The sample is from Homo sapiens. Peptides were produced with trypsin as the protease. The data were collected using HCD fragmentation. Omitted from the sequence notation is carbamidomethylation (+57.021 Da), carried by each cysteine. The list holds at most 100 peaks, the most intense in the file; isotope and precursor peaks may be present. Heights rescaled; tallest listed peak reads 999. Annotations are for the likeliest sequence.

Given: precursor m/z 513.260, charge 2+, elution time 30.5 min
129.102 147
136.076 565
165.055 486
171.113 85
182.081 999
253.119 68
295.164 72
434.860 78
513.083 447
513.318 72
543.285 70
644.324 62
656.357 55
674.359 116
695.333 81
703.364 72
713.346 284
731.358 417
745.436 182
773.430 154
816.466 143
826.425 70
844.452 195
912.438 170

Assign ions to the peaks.
y1 at 182.081; immonium Y at 136.076; b7 at 731.358; b7-H2O at 713.346; b8 at 844.452; y8 at 912.438; b2 at 171.113; y2 at 295.164; a7 at 703.364; b5 at 543.285; b8-H2O at 826.425; b6 at 644.324

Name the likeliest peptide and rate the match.
LGEKDTSLY
Est. probability: 99%

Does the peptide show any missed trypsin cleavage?
1, on the C-terminal side of K4.

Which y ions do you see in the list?
y1, y2 and y8.

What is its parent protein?
26S proteasome non-ATPase regulatory subunit 2 (PSMD2, Q13200), residues 63 to 71.

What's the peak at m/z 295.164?
That peak, m/z 295.164, is y2: the last 2 residues (LY), charge 1+.